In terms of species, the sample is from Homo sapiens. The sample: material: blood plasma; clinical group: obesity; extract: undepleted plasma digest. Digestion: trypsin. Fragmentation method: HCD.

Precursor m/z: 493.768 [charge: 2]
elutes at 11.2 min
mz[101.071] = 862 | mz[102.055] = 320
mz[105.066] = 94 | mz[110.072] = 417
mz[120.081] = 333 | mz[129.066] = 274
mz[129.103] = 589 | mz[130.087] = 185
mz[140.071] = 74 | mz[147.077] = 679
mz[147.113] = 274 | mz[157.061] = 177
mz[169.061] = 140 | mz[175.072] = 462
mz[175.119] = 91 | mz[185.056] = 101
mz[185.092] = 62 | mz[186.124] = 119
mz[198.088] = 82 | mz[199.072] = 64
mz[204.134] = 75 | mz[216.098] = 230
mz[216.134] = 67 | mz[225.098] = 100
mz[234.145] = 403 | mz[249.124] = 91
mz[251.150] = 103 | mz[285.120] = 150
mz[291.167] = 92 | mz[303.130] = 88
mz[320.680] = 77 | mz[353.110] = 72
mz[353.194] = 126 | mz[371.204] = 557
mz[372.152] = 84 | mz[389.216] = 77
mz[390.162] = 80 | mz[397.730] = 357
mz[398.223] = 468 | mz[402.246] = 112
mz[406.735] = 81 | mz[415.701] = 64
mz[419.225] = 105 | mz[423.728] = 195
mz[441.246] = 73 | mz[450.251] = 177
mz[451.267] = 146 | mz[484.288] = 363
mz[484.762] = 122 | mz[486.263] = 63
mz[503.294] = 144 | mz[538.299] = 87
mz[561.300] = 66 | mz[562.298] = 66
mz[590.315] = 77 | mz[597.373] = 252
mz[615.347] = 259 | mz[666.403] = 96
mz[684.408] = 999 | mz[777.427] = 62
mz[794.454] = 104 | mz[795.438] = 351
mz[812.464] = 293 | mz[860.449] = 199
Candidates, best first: {"SSQSLLHSK": "very high, 99%"}
Elemental formula: C41H71N13O15; Calculated mass: 985.5193 Da; Explained intensity: 72%; Cleavages seen: 8 of 8; Taxon: Homo sapiens; Measured neutral mass: 985.521 Da; Order not fixed by the main ion series: none
Fragment ions:
mz[101.071] = 862 [immonium Q] | mz[102.055] = 320 [n/a]
mz[105.066] = 94 [n/a] | mz[110.072] = 417 [immonium H]
mz[120.081] = 333 [n/a] | mz[129.066] = 274 [n/a]
mz[129.103] = 589 [y1-H2O] | mz[130.087] = 185 [y1-NH3]
mz[140.071] = 74 [n/a] | mz[147.077] = 679 [a2]
mz[147.113] = 274 [y1] | mz[157.061] = 177 [b2-H2O]
mz[169.061] = 140 [n/a] | mz[175.072] = 462 [b2]
mz[175.119] = 91 [n/a] | mz[185.056] = 101 [n/a]
mz[185.092] = 62 [n/a] | mz[186.124] = 119 [n/a]
mz[198.088] = 82 [int(SQ-H2O)] | mz[199.072] = 64 [n/a]
mz[204.134] = 75 [n/a] | mz[216.098] = 230 [int(SQ)]
mz[216.134] = 67 [y2-H2O] | mz[225.098] = 100 [int(HS)]
mz[234.145] = 403 [y2] | mz[249.124] = 91 [n/a]
mz[251.150] = 103 [int(LH)] | mz[285.120] = 150 [b3-H2O]
mz[291.167] = 92 [n/a] | mz[303.130] = 88 [b3]
mz[320.680] = 77 [n/a] | mz[353.110] = 72 [n/a]
mz[353.194] = 126 [y3-H2O] | mz[371.204] = 557 [y3]
mz[372.152] = 84 [b4-H2O] | mz[389.216] = 77 [n/a]
mz[390.162] = 80 [b4] | mz[397.730] = 357 [y7-H2O^2+]
mz[398.223] = 468 [y7-NH3^2+] | mz[402.246] = 112 [n/a]
mz[406.735] = 81 [y7^2+] | mz[415.701] = 64 [n/a]
mz[419.225] = 105 [n/a] | mz[423.728] = 195 [n/a]
mz[441.246] = 73 [y8-H2O^2+] | mz[450.251] = 177 [y8^2+]
mz[451.267] = 146 [int(SLLH)] | mz[484.288] = 363 [y4]
mz[484.762] = 122 [precursor-H2O^2+] | mz[486.263] = 63 [n/a]
mz[503.294] = 144 [n/a] | mz[538.299] = 87 [n/a]
mz[561.300] = 66 [n/a] | mz[562.298] = 66 [n/a]
mz[590.315] = 77 [n/a] | mz[597.373] = 252 [y5]
mz[615.347] = 259 [n/a] | mz[666.403] = 96 [n/a]
mz[684.408] = 999 [y6] | mz[777.427] = 62 [n/a]
mz[794.454] = 104 [y7-H2O] | mz[795.438] = 351 [y7-NH3]
mz[812.464] = 293 [y7] | mz[860.449] = 199 [n/a]